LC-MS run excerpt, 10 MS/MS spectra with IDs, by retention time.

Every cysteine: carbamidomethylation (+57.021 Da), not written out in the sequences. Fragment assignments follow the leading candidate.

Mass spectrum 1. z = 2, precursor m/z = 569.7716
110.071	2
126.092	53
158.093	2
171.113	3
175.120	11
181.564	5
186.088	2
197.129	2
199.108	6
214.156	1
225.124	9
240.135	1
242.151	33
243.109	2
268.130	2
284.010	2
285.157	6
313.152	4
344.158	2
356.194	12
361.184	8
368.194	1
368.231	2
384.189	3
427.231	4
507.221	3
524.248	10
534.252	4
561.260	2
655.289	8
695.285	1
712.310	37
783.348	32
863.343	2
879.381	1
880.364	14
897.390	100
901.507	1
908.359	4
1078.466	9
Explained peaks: 175.120: y1 +R, 361.184: y3 +GE, 524.248: y4 +Y, 655.289: y5 +M, 712.310: y6 +G, 783.348: y7 +A, 897.390: y8 +N, 534.252: y9(2+) +K[Acetyl], 242.151: b2 +AK[Acetyl], 356.194: b3 +N, 427.231: b4 +A, 158.093: y1-NH3, 344.158: y3-NH3, 507.221: y4-NH3, 695.285: y6-NH3, 879.381: y8-H2O, 880.364: y8-NH3, 225.124: b2-NH3, 214.156: a2, 561.260: p-NH3(2+), 186.088: internal NA, 243.109: internal NAG, 285.157: internal K[Acetyl]N, 126.092: imm K(ac)-NH3
Best candidate: AK[Acetyl]NAGMYGER (prob. 0.99)
Molecular formula: C47H75N15O16S; Precursor mass error: +4.3 ppm; From protein: Aspartate aminotransferase, cytoplasmic (AAT2, P23542); Taxon: Saccharomyces cerevisiae; Cleavage: one end was not made by the enzyme; Order not shown by the fragments: G8-E9

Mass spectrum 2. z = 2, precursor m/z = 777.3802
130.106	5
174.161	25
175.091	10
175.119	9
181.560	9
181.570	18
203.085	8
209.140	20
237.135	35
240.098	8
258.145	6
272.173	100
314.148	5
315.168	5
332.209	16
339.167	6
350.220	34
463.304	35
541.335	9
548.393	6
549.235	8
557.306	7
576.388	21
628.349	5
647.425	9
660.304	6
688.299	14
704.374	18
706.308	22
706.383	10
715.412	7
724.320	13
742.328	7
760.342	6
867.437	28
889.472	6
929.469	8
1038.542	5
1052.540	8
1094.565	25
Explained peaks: 175.119: y1 +R, 272.173: y2 +P, 557.306: y4 +K[Acetyl]D, 704.374: y5 +F, 867.437: y6 +Y, 1094.565: y8 +GK[Acetyl], 203.085: b2 +AM, 175.091: a2
Best candidate: AMEQGK[Acetyl]YFK[Acetyl]DPR (prob. 0.90)
Molecular formula: C69H104N18O21S; Precursor mass error: +7.4 ppm; From protein: 2-methoxy-6-polyprenyl-1,4-benzoquinol methylase, mitochondrial (COQ5, P49017); Taxon: Saccharomyces cerevisiae; Order not shown by the fragments: A1-M2, E3-Q4, G5-K6, K9-D10

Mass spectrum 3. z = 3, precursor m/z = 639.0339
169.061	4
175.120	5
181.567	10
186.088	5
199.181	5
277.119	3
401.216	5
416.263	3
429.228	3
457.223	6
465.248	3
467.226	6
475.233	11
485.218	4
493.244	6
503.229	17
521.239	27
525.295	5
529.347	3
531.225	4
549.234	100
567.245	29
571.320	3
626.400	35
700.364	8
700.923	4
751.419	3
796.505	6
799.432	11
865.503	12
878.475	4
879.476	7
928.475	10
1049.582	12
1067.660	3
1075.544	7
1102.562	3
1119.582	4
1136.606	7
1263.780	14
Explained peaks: 175.120: y1 +R, 416.263: y3 +QL, 529.347: y4 +L, 626.400: y5 +P, 796.505: y6 +K[Acetyl], 1067.660: y8 +TK[Acetyl], 1263.780: y10 +PV, 700.923: y11(2+) +H, 865.503: y14(2+) +SLE, 186.088: b2 +GQ, 1119.582: b10, 169.061: b2-NH3, 1102.562: b10-NH3, 467.226: internal SLEH
Best candidate: GQSLEHPVTK[Acetyl]K[Acetyl]PLQLR (prob. 0.85)
Molecular formula: C85H143N25O25; Precursor mass error: +5.8 ppm; From protein: Small ribosomal subunit protein mS45 (MRPS35, P53292); Taxon: Saccharomyces cerevisiae; Order not shown by the fragments: G1-Q2, S3-E5, P7-V8, T9-K10, Q14-L15

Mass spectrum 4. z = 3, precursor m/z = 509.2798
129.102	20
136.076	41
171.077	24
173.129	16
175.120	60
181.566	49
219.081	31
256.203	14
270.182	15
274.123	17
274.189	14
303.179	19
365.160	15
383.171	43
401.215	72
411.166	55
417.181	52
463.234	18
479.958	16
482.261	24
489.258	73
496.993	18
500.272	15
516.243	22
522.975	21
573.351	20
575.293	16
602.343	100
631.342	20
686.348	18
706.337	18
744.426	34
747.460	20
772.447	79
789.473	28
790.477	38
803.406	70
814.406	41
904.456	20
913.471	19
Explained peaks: 175.120: y1 +R, 401.215: y3 +PE, 516.243: y4 +D, 686.348: y5 +K[Acetyl], 814.406: y7 +GA, 500.272: b4, 482.261: b4-H2O
Best candidate: ESIK[Acetyl]VLGAK[Acetyl]DPER (prob. 0.85)
Molecular formula: C66H112N18O23; Precursor mass error: +1.8 ppm; From protein: tRNA (guanine(10)-N(2))-methyltransferase (TRM11, Q12463); Taxon: Saccharomyces cerevisiae; Order not shown by the fragments: E1-K4, V5-L6, G7-A8, P11-E12

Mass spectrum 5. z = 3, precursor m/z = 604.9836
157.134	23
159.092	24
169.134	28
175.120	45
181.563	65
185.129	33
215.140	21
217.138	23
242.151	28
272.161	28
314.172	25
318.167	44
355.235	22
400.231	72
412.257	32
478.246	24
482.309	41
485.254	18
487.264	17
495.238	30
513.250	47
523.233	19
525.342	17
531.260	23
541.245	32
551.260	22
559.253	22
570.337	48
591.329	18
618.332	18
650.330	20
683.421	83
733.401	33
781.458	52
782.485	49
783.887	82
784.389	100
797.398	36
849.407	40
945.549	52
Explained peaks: 175.120: y1 +R, 551.260: y5, 650.330: y6 +V, 797.398: y7 +F, 242.151: b2 +AK[Acetyl], 412.257: b3 +K[Acetyl], 525.342: b4 +I, 784.389: b13(2+), 487.264: y5-CH4SO, 733.401: y7-CH4SO
Best candidate: AK[Acetyl]K[Acetyl]ITNFEFVM[Oxidation]TGAR (prob. 0.85)
Molecular formula: C81H129N21O24S; Precursor mass error: +2.7 ppm; From protein: Essential for maintenance of the cell wall protein 1 (EMW1, P42842); Taxon: Saccharomyces cerevisiae; Order not shown by the fragments: A1-K2, T5-E8, M11-G13

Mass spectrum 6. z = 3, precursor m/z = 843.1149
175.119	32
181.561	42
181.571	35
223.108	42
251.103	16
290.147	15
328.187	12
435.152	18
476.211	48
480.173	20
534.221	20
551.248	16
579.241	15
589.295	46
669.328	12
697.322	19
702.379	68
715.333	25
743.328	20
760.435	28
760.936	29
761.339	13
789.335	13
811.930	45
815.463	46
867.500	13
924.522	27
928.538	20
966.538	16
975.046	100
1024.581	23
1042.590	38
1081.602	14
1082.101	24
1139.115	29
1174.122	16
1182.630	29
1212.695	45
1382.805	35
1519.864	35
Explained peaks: 175.119: y1 +R, 290.147: y2 +D, 476.211: y4 +GE, 589.295: y5 +L, 702.379: y6 +L, 815.463: y7 +L, 1042.590: y9 +NL, 1212.695: y10 +K[Acetyl], 1382.805: y11 +K[Acetyl], 1519.864: y12 +H, 760.435: y12(2+), 867.500: y14(2+) +TL, 924.522: y15(2+) +N, 975.046: y16(2+) +T, 1024.581: y17(2+) +V, 1081.602: y18(2+) +N, 1139.115: y19(2+) +D, 1182.630: y20(2+) +S, 251.103: b2 +YS, 480.173: b4 +DN, 579.241: b5 +V, 966.538: y16-NH3(2+), 1174.122: y20-NH3(2+), 223.108: a2, 551.248: a5, 760.936: y12(2+) isotope, 1082.101: y18(2+) isotope
Best candidate: YSDNVTNTLHK[Acetyl]K[Acetyl]NLLLLGEDR (prob. 0.90)
Molecular formula: C110H179N31O37; Precursor mass error: +6.0 ppm; From protein: Chitin synthase 3 (CHS3, P29465); Taxon: Saccharomyces cerevisiae; Order not shown by the fragments: T8-L9, N13-L14, G18-E19

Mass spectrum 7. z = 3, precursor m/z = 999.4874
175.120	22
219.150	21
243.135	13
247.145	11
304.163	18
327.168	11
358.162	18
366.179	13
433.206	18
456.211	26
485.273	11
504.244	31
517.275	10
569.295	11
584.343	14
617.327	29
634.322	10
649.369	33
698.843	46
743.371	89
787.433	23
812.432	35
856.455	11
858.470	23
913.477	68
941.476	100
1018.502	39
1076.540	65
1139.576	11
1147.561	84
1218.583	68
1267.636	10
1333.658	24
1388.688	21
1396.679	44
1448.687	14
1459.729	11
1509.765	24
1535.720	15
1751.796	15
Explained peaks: 175.120: y1 +R, 304.163: y2 +E, 433.206: y3 +E, 504.244: y4 +A, 617.327: y5 +L, 787.433: y6 +K[Acetyl], 858.470: y7 +A, 1018.502: y8 +C, 1218.583: y10 +AE, 1388.688: y11 +K[Acetyl], 1459.729: y12 +A, 485.273: b5, 584.343: b6 +V
Best candidate: LGSQVVLYGNDFDEAK[Acetyl]AECAK[Acetyl]LAEER (prob. 0.90)
Molecular formula: C129H202N34O46S; Precursor mass error: +5.7 ppm; From protein: Threonine dehydratase, mitochondrial (ILV1, P00927); Taxon: Saccharomyces cerevisiae; Order not shown by the fragments: L1-V5, L7-E14, A17-E18

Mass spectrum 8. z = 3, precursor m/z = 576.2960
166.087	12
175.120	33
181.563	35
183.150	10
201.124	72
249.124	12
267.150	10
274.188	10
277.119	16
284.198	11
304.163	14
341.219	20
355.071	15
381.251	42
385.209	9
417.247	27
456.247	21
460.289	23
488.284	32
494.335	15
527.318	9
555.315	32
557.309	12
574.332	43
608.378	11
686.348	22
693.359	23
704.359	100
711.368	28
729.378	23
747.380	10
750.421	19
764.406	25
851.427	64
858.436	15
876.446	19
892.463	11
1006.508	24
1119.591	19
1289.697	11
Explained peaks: 175.120: y1 +R, 304.163: y2 +E, 417.247: y3 +I, 488.284: y4 +A, 704.359: y6 +ES, 851.427: y7 +F, 341.219: b2 +K[Acetyl]K[Acetyl], 456.247: b3 +D, 555.315: b4 +V, 729.378: b6 +SS, 876.446: b7 +F, 557.309: y5-H2O, 686.348: y6-H2O, 711.368: b6-H2O, 858.436: b7-H2O, 527.318: a4, 249.124: internal FE-CO, 277.119: internal FE, 385.209: internal K[Acetyl]DV
Best candidate: K[Acetyl]K[Acetyl]DVSSFFESAIER (prob. 0.85)
Molecular formula: C77H119N19O26; Precursor mass error: +5.1 ppm; From protein: Enhancer of translation termination 1 (ETT1, Q08421); Taxon: Saccharomyces cerevisiae; Order not shown by the fragments: E9-S10

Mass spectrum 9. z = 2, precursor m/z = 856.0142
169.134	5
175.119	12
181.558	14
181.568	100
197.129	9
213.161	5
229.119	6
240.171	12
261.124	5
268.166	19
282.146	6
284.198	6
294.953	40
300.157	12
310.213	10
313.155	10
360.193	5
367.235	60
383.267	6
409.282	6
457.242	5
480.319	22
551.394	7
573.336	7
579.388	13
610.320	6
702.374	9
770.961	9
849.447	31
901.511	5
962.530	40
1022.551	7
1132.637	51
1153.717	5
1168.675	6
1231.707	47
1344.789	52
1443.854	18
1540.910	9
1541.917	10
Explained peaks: 175.119: y1 +R, 573.336: y4 +EK[Acetyl]V, 702.374: y5 +E, 849.447: y6 +F, 962.530: y7 +L, 1132.637: y8 +K[Acetyl], 1231.707: y9 +V, 1344.789: y10 +L, 1443.854: y11 +V, 1540.910: y12 +P, 770.961: y12(2+), 268.166: b2 +K[Acetyl]P, 367.235: b3 +V, 480.319: b4 +L, 579.388: b5 +V, 240.171: a2, 551.394: a5, 169.134: internal PV-CO, 197.129: internal PV, 213.161: internal VL, 282.146: internal EK[Acetyl]-H2O, 284.198: internal K[Acetyl]L, 300.157: internal EK[Acetyl], 310.213: internal PVL, 383.267: internal LVK[Acetyl], 409.282: internal PVLV, 1541.917: y12 isotope
Best candidate: K[Acetyl]PVLVK[Acetyl]LFEEK[Acetyl]VR (prob. 0.90)
Molecular formula: C81H135N19O21; Precursor mass error: +3.4 ppm; From protein: Inner nuclear membrane protein HEH2 (HEH2, Q03281); Taxon: Saccharomyces cerevisiae; Order not shown by the fragments: E10-V12

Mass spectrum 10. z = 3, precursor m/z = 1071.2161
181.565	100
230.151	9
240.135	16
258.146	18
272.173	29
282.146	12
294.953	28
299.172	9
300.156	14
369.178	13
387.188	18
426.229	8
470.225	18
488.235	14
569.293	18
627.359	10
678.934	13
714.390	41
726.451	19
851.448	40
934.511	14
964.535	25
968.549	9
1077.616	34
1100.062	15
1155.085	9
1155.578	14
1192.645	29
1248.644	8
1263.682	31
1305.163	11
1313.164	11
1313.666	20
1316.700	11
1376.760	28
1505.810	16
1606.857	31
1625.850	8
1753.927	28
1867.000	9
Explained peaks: 272.173: y2 +PR, 627.359: y5 +NQI, 714.390: y6 +S, 851.448: y7 +H, 426.229: y7(2+), 964.535: y8 +L, 1077.616: y9 +I, 1192.645: y10 +D, 1263.682: y11 +A, 1376.760: y12 +L, 1505.810: y13 +E, 1606.857: y14 +T, 1753.927: y15 +F, 1867.000: y16 +I, 1248.644: y21(2+), 1313.164: y22(2+) +E, 258.146: b2 +K[Acetyl]S, 387.188: b3 +E, 488.235: b4 +T, 1155.085: y20-NH3(2+), 240.135: b2-H2O, 369.178: b3-H2O, 470.225: b4-H2O, 569.293: b5-H2O, 230.151: a2, 282.146: internal EK[Acetyl]-H2O, 299.172: internal K[Acetyl]Q, 300.156: internal EK[Acetyl], 1155.578: y20-NH3(2+) isotope, 1313.666: y22(2+) isotope
Best candidate: K[Acetyl]SETVEK[Acetyl]QSEDIFTELADILHSNQIPR (prob. 0.90)
Molecular formula: C139H223N37O50; Precursor mass error: +6.9 ppm; From protein: Diphthine--ammonia ligase (DPH6, Q12429); Taxon: Saccharomyces cerevisiae; Order not shown by the fragments: K1-S2, K7-D11, N23-I25, P26-R27

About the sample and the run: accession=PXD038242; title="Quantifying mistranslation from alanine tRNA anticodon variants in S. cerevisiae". Sample source (organism): Saccharomyces cerevisiae. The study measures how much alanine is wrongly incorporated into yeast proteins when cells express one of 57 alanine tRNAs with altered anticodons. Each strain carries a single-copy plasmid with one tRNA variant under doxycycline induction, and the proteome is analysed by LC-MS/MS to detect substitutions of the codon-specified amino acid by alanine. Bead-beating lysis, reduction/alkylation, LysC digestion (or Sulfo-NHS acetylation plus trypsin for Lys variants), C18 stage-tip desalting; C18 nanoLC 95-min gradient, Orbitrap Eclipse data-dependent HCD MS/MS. Sample conditions: material: cells; medium: medium lacking leucine and uracil. Digestion of the proteins employed trypsin. Peptides were fragmented with HCD and the spectra were recorded on Orbitrap Eclipse.